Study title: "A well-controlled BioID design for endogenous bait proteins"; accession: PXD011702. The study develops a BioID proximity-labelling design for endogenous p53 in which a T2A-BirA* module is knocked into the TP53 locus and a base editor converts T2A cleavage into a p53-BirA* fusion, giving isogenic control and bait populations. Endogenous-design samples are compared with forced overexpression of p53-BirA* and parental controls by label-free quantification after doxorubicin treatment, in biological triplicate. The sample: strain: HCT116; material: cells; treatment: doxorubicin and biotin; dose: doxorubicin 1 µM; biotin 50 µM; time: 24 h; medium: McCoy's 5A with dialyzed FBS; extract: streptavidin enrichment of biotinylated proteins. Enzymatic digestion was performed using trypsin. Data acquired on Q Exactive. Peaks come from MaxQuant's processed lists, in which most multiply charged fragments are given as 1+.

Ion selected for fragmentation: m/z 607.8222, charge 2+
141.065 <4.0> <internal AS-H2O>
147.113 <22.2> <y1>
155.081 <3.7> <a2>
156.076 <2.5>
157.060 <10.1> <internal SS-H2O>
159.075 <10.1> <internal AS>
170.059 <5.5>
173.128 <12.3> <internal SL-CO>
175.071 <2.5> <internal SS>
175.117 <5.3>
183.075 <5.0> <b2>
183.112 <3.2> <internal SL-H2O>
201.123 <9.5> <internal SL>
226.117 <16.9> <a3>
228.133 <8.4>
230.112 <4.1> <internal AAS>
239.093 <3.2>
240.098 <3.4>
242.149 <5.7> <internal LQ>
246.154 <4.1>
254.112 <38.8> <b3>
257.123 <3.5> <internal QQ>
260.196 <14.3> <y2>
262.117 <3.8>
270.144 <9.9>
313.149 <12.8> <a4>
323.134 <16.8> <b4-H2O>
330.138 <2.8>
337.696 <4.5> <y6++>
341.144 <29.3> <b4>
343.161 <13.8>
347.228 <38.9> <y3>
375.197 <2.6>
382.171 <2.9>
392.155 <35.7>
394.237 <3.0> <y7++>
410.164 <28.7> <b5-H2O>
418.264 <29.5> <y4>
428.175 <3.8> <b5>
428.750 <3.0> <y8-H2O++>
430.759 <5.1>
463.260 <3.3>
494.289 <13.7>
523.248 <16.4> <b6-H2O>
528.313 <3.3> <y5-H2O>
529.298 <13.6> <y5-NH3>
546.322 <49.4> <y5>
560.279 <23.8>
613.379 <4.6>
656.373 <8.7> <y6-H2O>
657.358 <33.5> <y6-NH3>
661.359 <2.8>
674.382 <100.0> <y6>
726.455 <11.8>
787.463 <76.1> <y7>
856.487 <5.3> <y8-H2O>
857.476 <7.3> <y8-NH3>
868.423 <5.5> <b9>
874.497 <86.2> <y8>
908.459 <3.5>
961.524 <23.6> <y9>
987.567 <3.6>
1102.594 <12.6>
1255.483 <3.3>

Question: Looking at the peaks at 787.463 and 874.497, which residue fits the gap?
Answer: Taking the difference yields 87.034, in agreement with serine (S), residue mass 87.032.

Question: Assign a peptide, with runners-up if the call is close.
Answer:
* [Gln->pyro-Glu]-QAASSLQQASLK (confident, 99%)